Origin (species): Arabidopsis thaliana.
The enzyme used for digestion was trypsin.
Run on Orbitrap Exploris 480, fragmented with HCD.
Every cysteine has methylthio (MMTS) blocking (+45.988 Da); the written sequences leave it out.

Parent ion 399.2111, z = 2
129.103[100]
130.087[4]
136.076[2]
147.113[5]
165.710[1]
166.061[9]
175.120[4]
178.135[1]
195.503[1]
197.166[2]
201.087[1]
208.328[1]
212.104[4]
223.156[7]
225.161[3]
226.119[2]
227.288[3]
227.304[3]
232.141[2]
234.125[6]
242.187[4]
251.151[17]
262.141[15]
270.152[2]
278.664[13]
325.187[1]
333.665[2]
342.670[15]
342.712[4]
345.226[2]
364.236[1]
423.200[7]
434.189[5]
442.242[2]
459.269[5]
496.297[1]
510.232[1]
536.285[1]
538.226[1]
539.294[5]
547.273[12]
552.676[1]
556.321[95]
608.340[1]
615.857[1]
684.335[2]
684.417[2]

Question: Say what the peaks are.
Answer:
- y1 +K, 147.113
- y2 +D, 262.141
- y4 +GD, 434.189
- y5 +L, 547.273
- y6 +H, 684.335
- y6 2+, 342.670
- b2 +LH, 251.151
- b3 +L, 364.236
- b5 +GD, 536.285
- y1-H2O, 129.103
- y1-NH3, 130.087
- y6-H2O 2+, 333.665
- a2, 223.156
- int. HLGD, 423.200

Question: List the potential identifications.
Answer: {"LHLGDDK": "good"}

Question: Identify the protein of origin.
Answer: Phosphomannomutase (PMM, O80840), residues 90 to 96; it is shared, with other genes numbering 1.